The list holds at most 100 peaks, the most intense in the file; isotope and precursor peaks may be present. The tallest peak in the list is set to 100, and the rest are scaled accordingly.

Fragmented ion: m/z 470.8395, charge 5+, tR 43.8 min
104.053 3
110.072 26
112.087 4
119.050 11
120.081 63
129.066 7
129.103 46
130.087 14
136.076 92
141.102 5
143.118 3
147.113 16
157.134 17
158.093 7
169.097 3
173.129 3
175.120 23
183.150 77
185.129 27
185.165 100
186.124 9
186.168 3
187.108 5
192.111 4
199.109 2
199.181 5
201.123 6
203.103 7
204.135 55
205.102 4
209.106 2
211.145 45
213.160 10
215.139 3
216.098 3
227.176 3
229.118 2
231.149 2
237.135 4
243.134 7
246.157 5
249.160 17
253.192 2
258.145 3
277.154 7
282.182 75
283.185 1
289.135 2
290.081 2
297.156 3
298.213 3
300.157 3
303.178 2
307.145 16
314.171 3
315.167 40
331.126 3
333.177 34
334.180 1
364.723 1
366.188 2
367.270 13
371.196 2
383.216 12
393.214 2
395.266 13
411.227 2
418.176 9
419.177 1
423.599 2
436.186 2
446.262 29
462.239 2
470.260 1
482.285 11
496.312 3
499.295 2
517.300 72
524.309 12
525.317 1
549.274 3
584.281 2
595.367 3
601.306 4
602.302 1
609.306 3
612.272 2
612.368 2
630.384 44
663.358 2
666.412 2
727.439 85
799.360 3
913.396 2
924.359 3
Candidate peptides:
* KEFGFYNETREPADALVHAR | 90%
Calculated mass: 2349.1502 Da | Precursor error: +4.6 ppm | Backbone bonds with an ion: 9 of 19 | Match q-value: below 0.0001 | From protein: Microcystin LR degradation protein MlrC (HMPREF9195_01394, A0AA87NPS9) | Residues: 272-291 | Precursor neutral mass: 2349.161 Da | Residues whose order the peaks leave open: K1-E2, F3-G4, Y6-D14
Identified fragments: 110.072 (H immonium), 112.087 (R-17 immonium), 120.081 (F immonium), 136.076 (Y immonium), 158.093 (y(1)-17), 175.120 (y(1)), 192.111 (y(3)^2), 246.157 (y(2)), 258.145 (b(2)), 366.188 (y(3)-17), 383.216 (y(3)), 462.239 (b(4)), 482.285 (y(4)), 595.367 (y(5)), 609.306 (b(5)), 666.412 (y(6))
Apparently also in the isolation window: VIPLALEGK [z=2] - 147.113 (y(1)), 204.135 (y(2)), 213.160 (b(2)), 333.177 (y(3)), 446.262 (y(4)), 517.300 (y(5)), 630.384 (y(6)), 727.439 (y(7))

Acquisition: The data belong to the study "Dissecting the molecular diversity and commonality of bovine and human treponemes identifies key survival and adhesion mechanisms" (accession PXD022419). Sample details: material: cell pellet. Protein cleavage by trypsin. Measured on Q Exactive.